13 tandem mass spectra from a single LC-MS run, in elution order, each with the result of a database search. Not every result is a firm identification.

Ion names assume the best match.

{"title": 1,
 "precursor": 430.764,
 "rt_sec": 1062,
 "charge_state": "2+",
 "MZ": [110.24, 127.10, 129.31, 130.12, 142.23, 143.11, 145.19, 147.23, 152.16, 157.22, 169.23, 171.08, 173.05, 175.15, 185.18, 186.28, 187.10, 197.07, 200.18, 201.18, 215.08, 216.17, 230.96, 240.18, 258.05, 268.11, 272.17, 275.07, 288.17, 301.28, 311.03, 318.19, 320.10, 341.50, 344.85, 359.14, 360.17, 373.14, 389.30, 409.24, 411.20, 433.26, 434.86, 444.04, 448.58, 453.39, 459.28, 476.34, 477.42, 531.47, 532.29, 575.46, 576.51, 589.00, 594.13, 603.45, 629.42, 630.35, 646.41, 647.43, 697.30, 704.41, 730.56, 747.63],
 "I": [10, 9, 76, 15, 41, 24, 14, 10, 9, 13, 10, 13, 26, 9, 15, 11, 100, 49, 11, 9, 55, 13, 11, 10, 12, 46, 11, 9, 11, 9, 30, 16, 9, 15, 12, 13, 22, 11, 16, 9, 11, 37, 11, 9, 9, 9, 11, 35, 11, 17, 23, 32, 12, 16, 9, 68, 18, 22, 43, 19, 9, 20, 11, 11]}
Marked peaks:
| m/z | ion |
|---|---|
| 147.23 | y1 +K |
| 318.19 | y2 +K(+43.01) |
| 389.30 | y3 +A |
| 476.34 | y4 +S |
| 575.46 | y5 +V |
| 288.17 | y5++ |
| 646.41 | y6 +A |
| 215.08 | b2 +IT |
| 459.28 | y4-NH3 |
| 629.42 | y6-NH3 |
| 197.07 | b2-H2O |
| 268.11 | b3-H2O |
| 187.10 | a2 |
| 477.42 | y4 M+1 |
| 576.51 | y5 M+1 |
| 647.43 | y6 M+1 |
Match: ITAVSAK(+43.01)K
How sure: probable
Molecular formula: C37H69N11O12 | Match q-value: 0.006 | Neutral mass: 859.513 Da | Order taken from the database: I1-T2

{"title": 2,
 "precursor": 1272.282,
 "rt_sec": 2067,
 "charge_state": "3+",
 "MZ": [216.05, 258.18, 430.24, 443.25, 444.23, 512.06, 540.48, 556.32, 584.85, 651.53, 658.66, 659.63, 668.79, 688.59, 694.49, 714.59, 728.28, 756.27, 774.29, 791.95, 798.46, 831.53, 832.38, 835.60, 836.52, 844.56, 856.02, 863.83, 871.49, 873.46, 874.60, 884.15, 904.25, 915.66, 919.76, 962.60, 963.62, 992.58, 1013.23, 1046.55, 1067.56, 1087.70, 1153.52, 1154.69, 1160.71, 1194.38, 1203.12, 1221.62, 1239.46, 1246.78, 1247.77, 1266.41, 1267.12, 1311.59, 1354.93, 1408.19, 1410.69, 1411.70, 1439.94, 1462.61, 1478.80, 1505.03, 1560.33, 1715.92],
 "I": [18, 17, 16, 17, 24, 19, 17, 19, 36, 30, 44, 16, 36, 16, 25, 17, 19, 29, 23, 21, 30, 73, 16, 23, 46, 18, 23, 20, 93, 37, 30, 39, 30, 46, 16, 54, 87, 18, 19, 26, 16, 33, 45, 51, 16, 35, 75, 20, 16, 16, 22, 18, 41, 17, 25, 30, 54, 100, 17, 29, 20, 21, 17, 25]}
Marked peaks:
| m/z | ion |
|---|---|
| 443.25 | y4 |
| 831.53 | y7 +YPQ |
| 1410.69 | y13 |
| 856.02 | y25+++ |
| 216.05 | b2 +SQ |
| 1462.61 | b14 |
| 1067.56 | b21++ |
| 1153.52 | b23++ +GN |
| 1408.19 | b28++ |
| 258.18 | y2-NH3 |
| 1221.62 | a12 |
| 832.38 | y7 M+1 |
Match: SQESSREVTTGSVNKAPSSNSGNVPAENPAYPQPAQK via the M+1 peak
How sure: likely
Competing matches: SQESSREVTTGSVNKAPSSNSGN(+0.98)VPAENPAYPQPAQK (unlikely)
Either deamidation, or the instrument picked a heavier isotope.
Neutral mass: 3813.824 Da (M+1 peak)

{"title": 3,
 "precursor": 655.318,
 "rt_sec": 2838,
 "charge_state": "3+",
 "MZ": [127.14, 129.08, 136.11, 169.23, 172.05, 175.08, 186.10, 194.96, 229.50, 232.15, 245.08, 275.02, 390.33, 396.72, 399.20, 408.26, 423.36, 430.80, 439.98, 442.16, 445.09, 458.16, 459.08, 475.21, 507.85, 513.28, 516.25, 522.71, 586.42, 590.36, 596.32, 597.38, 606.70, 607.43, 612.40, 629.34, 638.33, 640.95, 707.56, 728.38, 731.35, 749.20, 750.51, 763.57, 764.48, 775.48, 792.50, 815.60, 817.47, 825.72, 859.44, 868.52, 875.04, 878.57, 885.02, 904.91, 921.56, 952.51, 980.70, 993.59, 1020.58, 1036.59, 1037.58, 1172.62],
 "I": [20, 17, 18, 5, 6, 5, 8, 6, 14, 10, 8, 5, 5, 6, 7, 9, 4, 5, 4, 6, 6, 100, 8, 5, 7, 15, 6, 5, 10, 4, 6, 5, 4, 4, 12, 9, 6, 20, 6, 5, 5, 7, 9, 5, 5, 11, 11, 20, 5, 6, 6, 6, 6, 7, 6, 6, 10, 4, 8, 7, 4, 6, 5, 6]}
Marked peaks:
| m/z | ion |
|---|---|
| 175.08 | y1 +R |
| 232.15 | y2 +G |
| 458.16 | y4 +PE |
| 629.34 | y5 +K(+43.01) |
| 792.50 | y6 +Y |
| 921.56 | y7 +E |
| 1036.59 | y8 +D |
| 868.52 | y14++ |
| 172.05 | b2 +NG |
| 728.38 | b7 |
| 815.60 | b8 +S |
| 408.26 | b8++ |
| 1172.62 | b11 +LDE |
| 612.40 | y5-NH3 |
| 775.48 | y6-NH3 |
| 513.28 | b10-H2O++ |
| 136.11 | immonium Y |
| 459.08 | y4 M+1 |
Match: NGGKLEESLDEYK(+43.01)PEGR
How sure: probable
Molecular formula: C82H130N24O32 | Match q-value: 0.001 | Neutral mass: 1962.932 Da | Order taken from the database: N1-G2, K4-E7, P14-E15

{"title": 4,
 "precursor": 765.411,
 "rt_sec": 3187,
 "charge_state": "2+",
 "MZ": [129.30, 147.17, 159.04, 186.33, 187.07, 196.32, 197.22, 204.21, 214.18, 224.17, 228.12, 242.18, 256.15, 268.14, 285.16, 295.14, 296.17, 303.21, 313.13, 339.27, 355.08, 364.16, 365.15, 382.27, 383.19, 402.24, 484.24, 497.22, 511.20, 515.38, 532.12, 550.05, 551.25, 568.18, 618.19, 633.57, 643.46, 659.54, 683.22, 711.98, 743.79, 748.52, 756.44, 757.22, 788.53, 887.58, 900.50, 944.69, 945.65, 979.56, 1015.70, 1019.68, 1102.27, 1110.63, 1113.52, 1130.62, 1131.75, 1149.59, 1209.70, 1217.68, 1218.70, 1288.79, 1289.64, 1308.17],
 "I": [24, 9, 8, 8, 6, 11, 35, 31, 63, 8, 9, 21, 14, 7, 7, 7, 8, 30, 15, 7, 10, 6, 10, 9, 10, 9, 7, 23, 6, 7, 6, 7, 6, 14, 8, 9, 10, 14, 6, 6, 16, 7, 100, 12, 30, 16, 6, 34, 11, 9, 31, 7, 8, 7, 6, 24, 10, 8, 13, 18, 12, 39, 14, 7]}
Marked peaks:
| m/z | ion |
|---|---|
| 147.17 | y1 +K |
| 204.21 | y2 +G |
| 303.21 | y3 +V |
| 402.24 | y4 +V |
| 659.54 | y7 +GSI |
| 788.53 | y8 +E |
| 887.58 | y9 +V |
| 944.69 | y10 +G |
| 1015.70 | y11 +A |
| 1130.62 | y12 +N(+0.98) |
| 1217.68 | y13 +S |
| 1288.79 | y14 +A |
| 242.18 | b2 +QI |
| 313.13 | b3 +A |
| 643.46 | b7 |
| 129.30 | y1-H2O |
| 186.33 | y2-H2O |
| 187.07 | y2-NH3 |
| 1113.52 | y12-NH3 |
| 224.17 | b2-H2O |
| 295.14 | b3-H2O |
| 296.17 | b3-NH3 |
| 382.27 | b4-H2O |
| 383.19 | b4-NH3 |
| 497.22 | b5-H2O |
| 568.18 | b6-H2O |
| 1110.63 | b12-H2O |
| 1209.70 | b13-H2O |
| 214.18 | a2 |
| 900.50 | a10 |
| 756.44 | precursor-H2O++ |
| 945.65 | y10 M+1 |
| 1131.75 | y12 M+1 |
| 1218.70 | y13 M+1 |
| 1289.64 | y14 M+1 |
Match: QIASN(+0.98)AGVEGSIVVGK
How sure: confident
Molecular formula: C65H112N18O24 | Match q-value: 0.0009 | Neutral mass: 1528.807 Da | Order taken from the database: Q1-I2, G10-I12

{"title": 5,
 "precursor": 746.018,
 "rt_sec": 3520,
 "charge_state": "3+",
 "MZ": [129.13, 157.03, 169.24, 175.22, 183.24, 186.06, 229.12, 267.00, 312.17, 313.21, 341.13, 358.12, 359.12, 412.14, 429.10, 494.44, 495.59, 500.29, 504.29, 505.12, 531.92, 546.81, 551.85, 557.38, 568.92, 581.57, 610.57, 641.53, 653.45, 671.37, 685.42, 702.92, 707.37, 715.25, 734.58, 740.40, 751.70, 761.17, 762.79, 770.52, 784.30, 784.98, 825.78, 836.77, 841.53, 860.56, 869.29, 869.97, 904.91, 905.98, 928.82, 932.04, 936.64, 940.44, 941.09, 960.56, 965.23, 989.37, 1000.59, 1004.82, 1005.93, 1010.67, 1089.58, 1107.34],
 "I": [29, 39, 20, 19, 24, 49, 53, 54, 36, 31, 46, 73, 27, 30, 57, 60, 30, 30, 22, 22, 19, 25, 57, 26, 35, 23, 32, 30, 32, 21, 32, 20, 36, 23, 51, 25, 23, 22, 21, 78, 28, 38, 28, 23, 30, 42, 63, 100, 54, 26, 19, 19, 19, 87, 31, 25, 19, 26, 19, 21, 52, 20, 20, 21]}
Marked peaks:
| m/z | ion |
|---|---|
| 175.22 | y1 +R |
| 494.44 | y8++ |
| 551.85 | y9++ +D |
| 734.58 | y12++ +SYD |
| 784.30 | y13++ +V |
| 869.29 | y15++ +GI |
| 904.91 | y16++ +A |
| 940.44 | y17++ +A |
| 1004.82 | y18++ +E |
| 229.12 | b2 +(+43.01)-GQ |
| 358.12 | b3 +E |
| 429.10 | b4 +A |
| 500.29 | b5 +A |
| 557.38 | b6 +G |
| 157.03 | y1-H2O |
| 412.14 | b4-NH3 |
| 740.40 | precursor-H2O+++ |
Match: (+43.01)-GQEAAGIVSYDDGVFHSERR
How sure: probable
Molecular formula: C94H142N30O34 | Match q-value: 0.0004 | Neutral mass: 2235.032 Da | Order taken from the database: G1-Q2, S9-D11, G13-R19

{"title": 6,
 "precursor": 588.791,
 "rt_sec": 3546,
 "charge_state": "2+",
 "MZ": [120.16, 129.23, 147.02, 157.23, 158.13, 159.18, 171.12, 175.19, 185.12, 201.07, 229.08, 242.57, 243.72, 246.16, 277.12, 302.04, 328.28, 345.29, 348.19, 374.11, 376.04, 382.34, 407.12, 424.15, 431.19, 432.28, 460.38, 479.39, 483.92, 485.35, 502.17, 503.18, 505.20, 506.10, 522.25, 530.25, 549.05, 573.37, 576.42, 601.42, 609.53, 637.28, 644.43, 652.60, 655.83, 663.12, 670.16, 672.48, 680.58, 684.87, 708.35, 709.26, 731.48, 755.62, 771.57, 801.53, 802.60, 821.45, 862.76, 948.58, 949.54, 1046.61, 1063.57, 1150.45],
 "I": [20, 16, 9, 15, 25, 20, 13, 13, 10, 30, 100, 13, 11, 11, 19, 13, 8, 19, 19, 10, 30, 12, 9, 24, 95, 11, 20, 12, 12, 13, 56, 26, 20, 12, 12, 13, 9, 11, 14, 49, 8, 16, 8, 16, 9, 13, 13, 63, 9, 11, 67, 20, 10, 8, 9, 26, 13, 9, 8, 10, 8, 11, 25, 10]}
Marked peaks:
| m/z | ion |
|---|---|
| 175.19 | y1 +R |
| 246.16 | y2 +A |
| 374.11 | y3 +Q |
| 431.19 | y4 +G |
| 502.17 | y5 +A |
| 601.42 | y6 +V |
| 672.48 | y7 +A |
| 801.53 | y8 +E |
| 948.58 | y9 +F |
| 158.13 | b2 +(+43.01)-GG |
| 229.08 | b3 +A |
| 376.04 | b4 +F |
| 505.20 | b5 +E |
| 576.42 | b6 +A |
| 201.07 | a3 |
| 348.19 | a4 |
| 120.16 | immonium F |
| 432.28 | y4 M+1 |
| 503.18 | y5 M+1 |
| 802.60 | y8 M+1 |
Match: (+43.01)-GGAFEAVAGQAR
How sure: probable
Molecular formula: C49H77N17O17 | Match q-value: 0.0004 | Neutral mass: 1175.567 Da | Order taken from the database: G1-G2

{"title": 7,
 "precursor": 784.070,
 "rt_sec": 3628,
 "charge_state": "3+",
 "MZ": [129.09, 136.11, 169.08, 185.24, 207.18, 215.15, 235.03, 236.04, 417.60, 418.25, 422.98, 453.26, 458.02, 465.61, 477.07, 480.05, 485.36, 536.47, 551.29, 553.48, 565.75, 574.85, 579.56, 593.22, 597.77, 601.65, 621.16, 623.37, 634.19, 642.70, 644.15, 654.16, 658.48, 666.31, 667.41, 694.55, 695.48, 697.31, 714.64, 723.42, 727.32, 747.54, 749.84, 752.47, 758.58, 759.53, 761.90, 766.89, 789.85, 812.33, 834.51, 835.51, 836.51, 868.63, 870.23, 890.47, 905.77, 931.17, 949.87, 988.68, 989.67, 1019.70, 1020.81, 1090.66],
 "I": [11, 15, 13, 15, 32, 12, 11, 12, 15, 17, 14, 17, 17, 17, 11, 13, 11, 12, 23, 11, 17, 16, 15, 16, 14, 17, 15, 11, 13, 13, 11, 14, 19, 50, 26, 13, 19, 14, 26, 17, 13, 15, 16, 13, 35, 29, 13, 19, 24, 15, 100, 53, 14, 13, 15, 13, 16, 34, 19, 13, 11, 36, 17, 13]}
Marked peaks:
| m/z | ion |
|---|---|
| 551.29 | y5 |
| 666.31 | y6 +D |
| 834.51 | y8 +PA |
| 1019.70 | y10 +NA |
| 235.03 | b2 +SF |
| 988.68 | b10 |
| 758.58 | b15++ |
| 215.15 | y2-NH3 |
| 536.47 | b11-H2O++ |
| 207.18 | a2 |
| 667.41 | y6 M+1 |
| 835.51 | y8 M+1 |
| 1020.81 | y10 M+1 |
Match: SFAAGRPSTLTLQNAPADAFTGR via the M+1 peak
How sure: likely
Neutral mass: 2349.188 Da (M+1 peak)

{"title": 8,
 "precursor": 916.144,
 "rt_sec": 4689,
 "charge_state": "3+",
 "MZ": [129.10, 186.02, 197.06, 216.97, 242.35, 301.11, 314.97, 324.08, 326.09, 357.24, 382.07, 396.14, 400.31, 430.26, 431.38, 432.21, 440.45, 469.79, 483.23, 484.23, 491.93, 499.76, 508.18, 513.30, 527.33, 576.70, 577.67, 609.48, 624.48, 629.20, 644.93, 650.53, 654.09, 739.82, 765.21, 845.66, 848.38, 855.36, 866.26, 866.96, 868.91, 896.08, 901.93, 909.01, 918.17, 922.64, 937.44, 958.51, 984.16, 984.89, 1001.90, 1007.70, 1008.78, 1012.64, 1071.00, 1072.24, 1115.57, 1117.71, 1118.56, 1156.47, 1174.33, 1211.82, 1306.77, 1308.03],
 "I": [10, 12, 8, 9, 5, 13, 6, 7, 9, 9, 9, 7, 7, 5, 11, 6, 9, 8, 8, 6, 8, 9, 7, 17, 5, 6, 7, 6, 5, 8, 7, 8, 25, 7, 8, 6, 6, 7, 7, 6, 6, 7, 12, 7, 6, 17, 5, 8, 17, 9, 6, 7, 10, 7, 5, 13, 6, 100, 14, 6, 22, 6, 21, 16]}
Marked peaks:
| m/z | ion |
|---|---|
| 216.97 | y3++ +QER |
| 431.38 | y8++ |
| 958.51 | y9 +P |
| 1306.77 | y13 |
| 654.09 | y13++ |
| 868.91 | y17++ |
| 984.16 | y19++ +DD |
| 1012.64 | y20++ +G |
| 1117.71 | y22++ +PL |
| 1174.33 | y23++ +L |
| 301.11 | b2 +(+43.01)-EK |
| 400.31 | b3 +V |
| 513.30 | b4 +L |
| 644.93 | y13-H2O++ |
| 382.07 | b3-H2O or b7-H2O++ |
Match: (+43.01)-EKVLPLGDDVAFIPGHGPTGTLGQER
How sure: unlikely
Competing matches: EK(+43.01)VLPLGDDVAFIPGHGPTGTLGQER (unlikely)
The fragments leave the site open.
Neutral mass: 2745.410 Da

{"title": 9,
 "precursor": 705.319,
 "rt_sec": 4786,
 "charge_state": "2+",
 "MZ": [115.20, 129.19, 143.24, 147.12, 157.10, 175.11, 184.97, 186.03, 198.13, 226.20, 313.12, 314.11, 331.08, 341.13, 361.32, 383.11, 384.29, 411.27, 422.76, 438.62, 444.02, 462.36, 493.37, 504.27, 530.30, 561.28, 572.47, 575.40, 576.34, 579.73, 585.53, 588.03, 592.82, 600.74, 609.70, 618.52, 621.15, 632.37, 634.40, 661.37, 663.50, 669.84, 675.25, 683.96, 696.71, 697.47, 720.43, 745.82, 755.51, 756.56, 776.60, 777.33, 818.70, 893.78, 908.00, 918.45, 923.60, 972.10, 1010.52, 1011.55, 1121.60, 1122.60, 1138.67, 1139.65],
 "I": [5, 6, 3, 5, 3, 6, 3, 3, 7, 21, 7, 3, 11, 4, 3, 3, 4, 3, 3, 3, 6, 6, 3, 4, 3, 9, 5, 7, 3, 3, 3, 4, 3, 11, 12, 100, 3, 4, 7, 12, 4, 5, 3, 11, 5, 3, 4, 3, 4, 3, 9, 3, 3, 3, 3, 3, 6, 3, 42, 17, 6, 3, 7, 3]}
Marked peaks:
| m/z | ion |
|---|---|
| 462.36 | y4 |
| 661.37 | y6 +QA |
| 776.60 | y7 +D |
| 923.60 | y8 +F |
| 1010.52 | y9 +S |
| 1138.67 | y10 +Q |
| 618.52 | y11++ +P |
| 634.40 | b5 |
| 1121.60 | y10-NH3 |
| 609.70 | y11-H2O++ |
| 383.11 | b3-NH3 |
| 147.12 | a1 |
| 331.08 | y3 or y6++ |
| 1011.55 | y9 M+1 |
| 1122.60 | y10-NH3 M+1 |
| 1139.65 | y10 M+1 |
Match: (+43.01)-MPQSFDQAMGVR
How sure: probable
Molecular formula: C58H92N18O19S2 | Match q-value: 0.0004 | Neutral mass: 1408.623 Da | Order taken from the database: Q7-A8, M9-R12

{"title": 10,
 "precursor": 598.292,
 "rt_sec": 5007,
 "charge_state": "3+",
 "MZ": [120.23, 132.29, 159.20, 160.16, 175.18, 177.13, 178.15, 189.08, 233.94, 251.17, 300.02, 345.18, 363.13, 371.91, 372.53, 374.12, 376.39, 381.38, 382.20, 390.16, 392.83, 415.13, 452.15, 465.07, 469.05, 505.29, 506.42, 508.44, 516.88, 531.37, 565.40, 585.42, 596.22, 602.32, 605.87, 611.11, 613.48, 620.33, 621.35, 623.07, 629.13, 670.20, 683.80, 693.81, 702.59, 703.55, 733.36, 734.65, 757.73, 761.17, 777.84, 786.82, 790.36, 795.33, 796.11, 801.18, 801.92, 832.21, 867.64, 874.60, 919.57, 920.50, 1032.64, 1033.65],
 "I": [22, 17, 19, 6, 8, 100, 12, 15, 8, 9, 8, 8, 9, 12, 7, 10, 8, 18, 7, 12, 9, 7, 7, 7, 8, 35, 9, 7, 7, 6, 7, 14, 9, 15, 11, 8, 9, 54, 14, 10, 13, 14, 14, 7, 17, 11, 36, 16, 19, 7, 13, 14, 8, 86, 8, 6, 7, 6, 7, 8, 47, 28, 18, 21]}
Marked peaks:
| m/z | ion |
|---|---|
| 175.18 | y1 +R |
| 374.12 | y3 +AQ |
| 505.29 | y4 +M |
| 620.33 | y5 +D |
| 733.36 | y6 +I |
| 919.57 | y7 +W |
| 1032.64 | y8 +L |
| 516.88 | y8++ |
| 585.42 | y9++ +H |
| 629.13 | y10++ +S |
| 702.59 | y11++ +F |
| 795.33 | y13++ +GQ |
| 390.16 | b3 +(+57.02)-FGQ |
| 381.38 | b6++ +FSH |
| 874.60 | b7 +L |
| 602.32 | y5-H2O |
| 177.13 | a1 |
| 120.23 | immonium F |
| 159.20 | immonium W |
| 506.42 | y4 M+1 |
| 621.35 | y5 M+1 |
| 920.50 | y7 M+1 |
Match: (+57.02)-FGQFSHLWIDMAQR
How sure: likely
Neutral mass: 1791.854 Da

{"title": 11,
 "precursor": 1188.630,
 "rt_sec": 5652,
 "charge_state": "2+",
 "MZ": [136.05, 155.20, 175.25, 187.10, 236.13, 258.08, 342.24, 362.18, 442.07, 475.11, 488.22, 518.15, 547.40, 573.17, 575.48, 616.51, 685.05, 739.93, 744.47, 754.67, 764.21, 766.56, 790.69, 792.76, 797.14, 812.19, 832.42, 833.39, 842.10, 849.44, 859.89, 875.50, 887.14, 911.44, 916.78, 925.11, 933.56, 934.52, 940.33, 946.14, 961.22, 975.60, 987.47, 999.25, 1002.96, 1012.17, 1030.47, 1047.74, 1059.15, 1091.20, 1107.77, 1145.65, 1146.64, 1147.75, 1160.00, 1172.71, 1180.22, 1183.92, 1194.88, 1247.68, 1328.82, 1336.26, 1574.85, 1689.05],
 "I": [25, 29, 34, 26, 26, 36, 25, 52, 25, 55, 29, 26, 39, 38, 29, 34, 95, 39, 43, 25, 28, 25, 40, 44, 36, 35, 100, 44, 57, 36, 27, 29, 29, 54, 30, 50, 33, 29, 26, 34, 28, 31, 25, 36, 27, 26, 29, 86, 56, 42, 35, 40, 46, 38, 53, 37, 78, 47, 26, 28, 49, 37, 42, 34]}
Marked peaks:
| m/z | ion |
|---|---|
| 175.25 | y1 +R |
| 832.42 | y8 |
| 933.56 | y9 +T |
| 1047.74 | y10 +N |
| 1146.64 | y11 +V |
| 1574.85 | y15 |
| 987.47 | b10 |
| 1328.82 | b13 +ELV |
| 1030.47 | y10-NH3 |
| 833.39 | y8 M+1 |
| 1147.75 | y11 M+1 |
Match: LLGGVTFIDAELVNTPGGQFNGR via the M+1 peak
How sure: probable
Molecular formula: C106H167N29O33 | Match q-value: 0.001 | Neutral mass: 2375.245 Da (M+1 peak) | Order taken from the database: L1-I8, D9-A10, E11-L12, P16-G22

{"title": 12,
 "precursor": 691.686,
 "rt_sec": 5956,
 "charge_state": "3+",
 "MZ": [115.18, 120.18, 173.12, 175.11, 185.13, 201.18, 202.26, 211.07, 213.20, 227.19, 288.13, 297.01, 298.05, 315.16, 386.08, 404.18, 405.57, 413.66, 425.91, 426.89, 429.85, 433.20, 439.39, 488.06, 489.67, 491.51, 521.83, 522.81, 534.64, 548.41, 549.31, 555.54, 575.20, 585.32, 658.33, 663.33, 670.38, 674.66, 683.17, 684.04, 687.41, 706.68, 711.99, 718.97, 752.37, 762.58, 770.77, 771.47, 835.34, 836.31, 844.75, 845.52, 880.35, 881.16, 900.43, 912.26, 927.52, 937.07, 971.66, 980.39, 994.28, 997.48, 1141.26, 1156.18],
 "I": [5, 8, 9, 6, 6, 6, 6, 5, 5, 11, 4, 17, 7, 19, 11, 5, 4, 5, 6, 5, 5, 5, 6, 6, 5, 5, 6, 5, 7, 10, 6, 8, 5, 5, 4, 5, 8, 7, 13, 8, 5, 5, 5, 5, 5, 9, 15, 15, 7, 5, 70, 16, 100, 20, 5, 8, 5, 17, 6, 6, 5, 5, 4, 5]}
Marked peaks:
| m/z | ion |
|---|---|
| 175.11 | y1 +R |
| 288.13 | y2 +L |
| 548.41 | y4 +LF |
| 663.33 | y5 +D |
| 762.58 | y6 +V |
| 770.77 | y12++ |
| 844.75 | y13++ +F |
| 880.35 | y14++ +A |
| 115.18 | b1 +(+43.01)-A |
| 315.16 | b3 +SL |
| 386.08 | b4 +A |
| 297.01 | b3-H2O |
| 120.18 | immonium F |
Match: (+43.01)-ASLAFYNTREDVDLFLR
How sure: probable
Molecular formula: C93H141N25O29 | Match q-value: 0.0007 | Neutral mass: 2072.036 Da | Order taken from the database: S2-L3, Y6-D11, L14-F15

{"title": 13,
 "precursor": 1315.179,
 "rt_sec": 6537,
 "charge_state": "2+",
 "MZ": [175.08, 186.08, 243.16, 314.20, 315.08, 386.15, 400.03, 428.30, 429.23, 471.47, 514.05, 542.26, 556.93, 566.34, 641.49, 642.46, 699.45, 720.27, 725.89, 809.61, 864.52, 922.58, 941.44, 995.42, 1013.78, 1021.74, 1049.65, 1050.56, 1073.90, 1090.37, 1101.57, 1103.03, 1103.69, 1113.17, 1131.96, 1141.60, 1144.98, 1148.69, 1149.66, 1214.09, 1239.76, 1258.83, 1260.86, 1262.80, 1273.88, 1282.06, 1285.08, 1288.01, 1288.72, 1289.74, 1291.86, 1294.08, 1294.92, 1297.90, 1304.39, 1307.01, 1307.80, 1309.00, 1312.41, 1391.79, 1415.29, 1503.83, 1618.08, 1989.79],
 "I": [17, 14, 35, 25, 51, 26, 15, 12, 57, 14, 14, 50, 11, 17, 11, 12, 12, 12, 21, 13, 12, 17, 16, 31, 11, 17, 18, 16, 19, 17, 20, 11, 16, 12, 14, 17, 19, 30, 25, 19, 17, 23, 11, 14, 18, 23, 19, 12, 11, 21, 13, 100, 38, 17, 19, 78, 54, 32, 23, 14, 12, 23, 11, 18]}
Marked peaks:
| m/z | ion |
|---|---|
| 175.08 | y1 +R |
| 566.34 | y4 +EFD |
| 864.52 | y7 +GKI |
| 1049.65 | y9 +QG |
| 1148.69 | y10 +V |
| 1503.83 | y13 +LEI |
| 186.08 | b2 +(+43.01)-AA |
| 243.16 | b3 +G |
| 314.20 | b4 +A |
| 429.23 | b5 +D |
| 542.26 | b6 +I |
| 641.49 | b7 +V |
| 1239.76 | b13 |
| 995.42 | b11-H2O or y18++ |
| 1149.66 | y10 M+1 |
Match: (+43.01)-AAGADIVGAEDLLEIVQGGKIEFDR
How sure: probable
Molecular formula: C114H185N31O40 | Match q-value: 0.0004 | Neutral mass: 2628.343 Da | Order taken from the database: A1-A2, G8-L12, E14-I15, Q17-G18, G19-I21, E22-D24

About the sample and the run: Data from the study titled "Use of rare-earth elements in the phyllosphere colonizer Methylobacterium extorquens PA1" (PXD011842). Sampled organism(s): Methylorubrum extorquens PA1. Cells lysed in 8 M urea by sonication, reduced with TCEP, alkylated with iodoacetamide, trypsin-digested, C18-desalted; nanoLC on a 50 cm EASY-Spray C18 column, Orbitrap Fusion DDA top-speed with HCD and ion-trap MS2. The sample: strain: PA1; material: bacterial cells. Enzyme: trypsin. Note that the data were acquired on Orbitrap Fusion with HCD fragmentation. Expect fragment mass errors of up to 0.5 m/z.